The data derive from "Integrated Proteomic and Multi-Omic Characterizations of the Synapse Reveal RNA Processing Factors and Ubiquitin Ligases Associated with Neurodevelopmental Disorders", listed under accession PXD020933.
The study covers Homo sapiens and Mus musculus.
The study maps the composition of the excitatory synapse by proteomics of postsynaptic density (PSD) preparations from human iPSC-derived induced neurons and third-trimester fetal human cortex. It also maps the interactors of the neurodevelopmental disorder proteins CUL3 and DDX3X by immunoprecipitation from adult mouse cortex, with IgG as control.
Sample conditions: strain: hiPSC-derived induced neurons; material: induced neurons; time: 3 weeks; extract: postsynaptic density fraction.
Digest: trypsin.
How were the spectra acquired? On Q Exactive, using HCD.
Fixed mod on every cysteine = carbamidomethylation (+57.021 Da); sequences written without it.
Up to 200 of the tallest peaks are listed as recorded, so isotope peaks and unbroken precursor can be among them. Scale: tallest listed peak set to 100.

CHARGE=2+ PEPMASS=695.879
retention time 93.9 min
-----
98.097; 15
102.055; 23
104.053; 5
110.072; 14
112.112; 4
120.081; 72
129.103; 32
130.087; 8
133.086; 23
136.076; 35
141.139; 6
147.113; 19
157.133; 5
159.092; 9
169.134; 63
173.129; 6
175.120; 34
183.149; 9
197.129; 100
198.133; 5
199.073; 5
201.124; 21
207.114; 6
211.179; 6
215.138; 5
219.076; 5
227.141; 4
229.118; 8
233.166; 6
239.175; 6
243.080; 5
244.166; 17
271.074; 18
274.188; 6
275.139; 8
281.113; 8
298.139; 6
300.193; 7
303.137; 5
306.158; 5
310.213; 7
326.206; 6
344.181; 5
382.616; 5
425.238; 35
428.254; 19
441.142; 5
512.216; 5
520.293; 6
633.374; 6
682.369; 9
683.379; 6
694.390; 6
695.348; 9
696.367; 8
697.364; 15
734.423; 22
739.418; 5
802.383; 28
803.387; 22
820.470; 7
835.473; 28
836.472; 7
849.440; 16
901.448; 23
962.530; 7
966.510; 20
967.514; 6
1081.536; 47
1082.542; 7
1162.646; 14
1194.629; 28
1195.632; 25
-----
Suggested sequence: [Delta:H(2)C(2)]-VALDMTTLTIMR
Estimated confidence: 85%
Runners-up: none of these, 15%
PTMs: an acetaldehyde adduct on the N-terminus; Theoretical neutral mass: 1389.7360 Da; Matched intensity: 46%; Backbone bonds with an ion: 9 of 11; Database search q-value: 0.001; Species: Homo sapiens; Precursor neutral mass: 1389.743 Da; Order taken from the database: V1-A2, T9-I10
Matched peaks:
175.12  y1
306.16  y2
520.29  y4
633.37  y5
734.42  y6
835.47  y7
966.51  y8
1081.54  y9
1194.63  y10
197.13  b2
310.21  b3
425.24  b4
98.10  a1
169.13  a2
201.12  internal-LD-CO
215.14  internal-TL
229.12  internal-LD
104.05  immonium M
198.13  b2 M+1
836.47  y7 M+1
967.51  y8 M+1
1082.54  y9 M+1
1195.63  y10 M+1